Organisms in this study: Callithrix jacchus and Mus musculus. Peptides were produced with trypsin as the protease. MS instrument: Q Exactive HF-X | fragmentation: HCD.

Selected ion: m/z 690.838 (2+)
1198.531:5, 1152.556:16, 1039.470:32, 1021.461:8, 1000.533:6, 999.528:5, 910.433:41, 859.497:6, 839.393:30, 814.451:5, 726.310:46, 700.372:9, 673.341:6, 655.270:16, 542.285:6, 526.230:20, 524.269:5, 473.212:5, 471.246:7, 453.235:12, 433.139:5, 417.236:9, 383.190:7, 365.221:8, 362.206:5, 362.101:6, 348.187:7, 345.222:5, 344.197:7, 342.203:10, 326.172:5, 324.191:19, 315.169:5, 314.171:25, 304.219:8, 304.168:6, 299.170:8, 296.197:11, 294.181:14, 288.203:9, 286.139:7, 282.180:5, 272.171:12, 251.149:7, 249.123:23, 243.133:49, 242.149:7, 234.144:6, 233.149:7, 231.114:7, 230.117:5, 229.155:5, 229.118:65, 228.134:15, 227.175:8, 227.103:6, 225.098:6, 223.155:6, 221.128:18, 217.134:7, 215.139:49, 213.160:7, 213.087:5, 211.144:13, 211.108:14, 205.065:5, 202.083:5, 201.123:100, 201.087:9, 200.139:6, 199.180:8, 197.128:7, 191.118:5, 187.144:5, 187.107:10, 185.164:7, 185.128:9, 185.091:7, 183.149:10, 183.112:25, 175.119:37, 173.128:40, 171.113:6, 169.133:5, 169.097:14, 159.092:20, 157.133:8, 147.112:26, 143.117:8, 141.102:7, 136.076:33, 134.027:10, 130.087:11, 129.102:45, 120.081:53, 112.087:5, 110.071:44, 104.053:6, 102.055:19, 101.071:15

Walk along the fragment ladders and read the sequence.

The precursor ion (m/z 690.838, charge 2+) has a neutral mass of 1379.661 Da.

The y series goes from the C-terminus, and its starting value is water plus a proton (19.018):
y1 147.112: +128.094 = K
y2 294.181: +147.069 = F
y3 365.221: +71.040 = A
y4 526.230: +161.009 = C(+58.01)
y5 655.270: +129.040 = E
y6 726.310: +71.040 = A
y7 839.393: +113.083 = L/I
y8 910.433: +71.040 = A
y9 1039.470: +129.037 = E
y10 1152.556: +113.086 = L/I
Last y ion to MH+: 228.11 = a gap that could be D + L/I, or E + V, or M + P

Series: b; read from: N-terminus; start: a proton (1.007):
b2 229.118: +228.111 = a gap that could be D + L/I, or E + V, or M + P
b3 342.203: +113.085 = L/I
b4 471.246: +129.043 = E
b5 542.285: +71.039 = A

These steps get as far as [gap 228.111]LEALAEC[+58.0055]AFK, leaving the gaps open. Read L as L or I.

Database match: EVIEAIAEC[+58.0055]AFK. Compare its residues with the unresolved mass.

The gap of 228.111 is EV, calculated 228.111.
Whole peptide: calculated 1379.664 Da, measured 1379.661.

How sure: secure, 99%
Peaks accounted for: 102.06 = a1; 120.08 = F immonium; 129.10 = y1-H2O; 130.09 = y1-NH3; 147.11 = y1; 157.13 = internal AI-CO; 185.13 = internal AI; 185.16 = internal VI-CO; 201.09 = internal EA; 201.12 = a2; 211.11 = b2-H2O; 213.16 = internal VI; 215.14 = internal IE-CO; 229.12 = b2; 243.13 = internal IE; 294.18 = y2; 314.17 = internal IEA; 324.19 = b3-H2O; 342.20 = b3; 348.19 = y3-NH3; 362.10 = internal AEC[+58.0055]; 365.22 = y3; 433.14 = internal AEC[+58.0055]A; 453.24 = b4-H2O; 471.25 = b4; 524.27 = b5-H2O; 526.23 = y4; 542.29 = b5; 655.27 = y5; 726.31 = y6; 839.39 = y7; 910.43 = y8; 1021.46 = y9-H2O; 1039.47 = y9; 1152.56 = y10